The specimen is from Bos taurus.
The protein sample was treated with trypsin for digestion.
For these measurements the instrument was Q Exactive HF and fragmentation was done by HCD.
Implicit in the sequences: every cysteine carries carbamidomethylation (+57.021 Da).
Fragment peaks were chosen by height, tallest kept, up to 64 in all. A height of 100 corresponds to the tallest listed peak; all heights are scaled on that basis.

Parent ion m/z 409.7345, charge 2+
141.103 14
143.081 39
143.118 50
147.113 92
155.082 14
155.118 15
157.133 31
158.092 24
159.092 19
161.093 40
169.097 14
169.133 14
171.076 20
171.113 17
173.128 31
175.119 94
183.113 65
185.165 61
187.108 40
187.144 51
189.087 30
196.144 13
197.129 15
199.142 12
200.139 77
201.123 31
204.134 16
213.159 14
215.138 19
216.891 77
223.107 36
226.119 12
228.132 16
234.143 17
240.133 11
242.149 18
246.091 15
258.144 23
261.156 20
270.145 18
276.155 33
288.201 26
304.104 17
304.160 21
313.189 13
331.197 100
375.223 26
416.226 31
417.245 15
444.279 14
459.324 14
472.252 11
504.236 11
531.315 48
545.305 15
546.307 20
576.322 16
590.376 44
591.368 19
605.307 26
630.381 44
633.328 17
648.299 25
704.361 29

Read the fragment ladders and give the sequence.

The precursor sits at m/z 409.7345 with charge 2+, so the neutral mass is 817.454 Da.

y ladder as read from the C-terminus, with water plus a proton (19.018) as the base:
y1 147.113: +128.095 = K
y2 234.143: +87.030 = S
y3 331.197: +97.054 = P
y4 444.279: +113.082 = L/I
y5 531.315: +87.036 = S
y6 630.381: +99.066 = V
Taking the last y ion from MH+ leaves 188.08 = a gap, perhaps G + M, or S + T

That gives (188.08 Da)VSLPSK; these steps do not settle the rest. I and L are not distinguished.

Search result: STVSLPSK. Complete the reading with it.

ST weighs 188.080, for the gap of 188.08.
Whole peptide: calculated 817.455 Da, measured 817.454.

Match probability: 0.99
Ion assignments: 147.113: y1; 161.093: a2; 171.076: b2-H2O; 189.087: b2; 234.143: y2; 270.145: b3-H2O; 313.189: y3-H2O; 331.197: y3; 444.279: y4; 531.315: y5; 630.381: y6